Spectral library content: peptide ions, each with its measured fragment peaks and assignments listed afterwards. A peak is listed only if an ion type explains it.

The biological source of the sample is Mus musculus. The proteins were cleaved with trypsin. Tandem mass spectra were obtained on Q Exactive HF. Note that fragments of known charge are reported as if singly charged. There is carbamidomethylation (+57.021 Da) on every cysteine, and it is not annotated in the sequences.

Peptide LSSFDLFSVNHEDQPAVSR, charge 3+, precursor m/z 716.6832
143.118: 305 <int(AV-CO)>
171.113: 171 <int(AV)>
173.128: 885 <a2>
175.119: 363 <y1>
201.123: 999 <b2>
229.118: 244 <int(DL)>
529.309: 797 <y5>
626.308: 176 <y11++>
657.368: 253 <y6>
799.894: 180 <y14++>
800.402: 209 <y14++ 13C>
857.412: 622 <y15++>
901.435: 171 <y8>
1017.975: 726 <y18++>
1152.540: 880 <y10>
1338.643: 436 <y12>
1485.709: 685 <y13>
ID confidence: 99%

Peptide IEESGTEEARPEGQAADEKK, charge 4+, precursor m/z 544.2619
147.113: 377 <y1>
215.139: 742 <a2>
243.134: 343 <b2>
275.208: 214 <y2>
479.235: 302 <y9-H2O++>
519.280: 98 <y4>
590.315: 158 <y5>
1299.666: 546 <y12>
1428.708: 999 <y13>
1557.755: 789 <y14>
1715.823: 455 <y16>
1802.852: 544 <y17>
ID confidence: 99%